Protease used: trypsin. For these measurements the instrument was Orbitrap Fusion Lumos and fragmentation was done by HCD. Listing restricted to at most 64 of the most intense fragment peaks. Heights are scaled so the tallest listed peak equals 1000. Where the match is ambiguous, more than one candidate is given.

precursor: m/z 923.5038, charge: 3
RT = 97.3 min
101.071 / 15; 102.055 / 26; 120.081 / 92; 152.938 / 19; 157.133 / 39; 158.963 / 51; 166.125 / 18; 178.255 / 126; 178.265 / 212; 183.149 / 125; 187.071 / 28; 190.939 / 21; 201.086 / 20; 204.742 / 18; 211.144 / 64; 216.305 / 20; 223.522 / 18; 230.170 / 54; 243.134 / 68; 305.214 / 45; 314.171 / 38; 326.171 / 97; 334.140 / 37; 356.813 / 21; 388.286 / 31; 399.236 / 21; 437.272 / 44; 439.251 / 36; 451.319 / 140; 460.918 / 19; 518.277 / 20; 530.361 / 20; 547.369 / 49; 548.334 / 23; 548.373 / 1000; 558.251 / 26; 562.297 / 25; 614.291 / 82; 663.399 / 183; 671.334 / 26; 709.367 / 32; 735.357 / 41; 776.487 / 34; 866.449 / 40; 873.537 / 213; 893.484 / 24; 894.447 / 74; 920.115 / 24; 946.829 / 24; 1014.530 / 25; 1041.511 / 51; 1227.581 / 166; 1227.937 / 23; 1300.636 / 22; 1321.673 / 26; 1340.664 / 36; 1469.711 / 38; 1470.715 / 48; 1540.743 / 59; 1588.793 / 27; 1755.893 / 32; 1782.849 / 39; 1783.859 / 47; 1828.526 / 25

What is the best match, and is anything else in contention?
IREYFGQFGEIEAIELPIDPK(+304.21) (very high, 99%)

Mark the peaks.
- 101.071: immonium Q
- 102.055: immonium E
- 120.081: immonium F
- 183.149: int LP-CO
- 187.071: int GE
- 201.086: int EA
- 211.144: int LP
- 243.134: int EI
- 305.214: cleaved tag
- 314.171: int IEA
- 326.171: int PID
- 334.140: int FGE
- 399.236: b3
- 437.272: y5^2+
- 451.319: y1
- 530.361: y2-H2O
- 548.373: y2
- 562.297: b4
- 614.291: b10^2+
- 663.399: y3
- 709.367: b5
- 735.357: b12^2+
- 776.487: y4
- 866.449: a7
- 873.537: y5
- 894.447: b7
- 1041.511: b8
- 1227.581: b10
- 1340.664: b11
- 1469.711: b12
- 1470.715: b12 iso1
- 1540.743: b13

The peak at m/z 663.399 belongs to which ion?
The identity of the m/z 663.399 peak is y3: the last 3 residues (DPK), charge 1+.

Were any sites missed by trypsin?
The enzyme failed to cut after R2, giving a count of 1.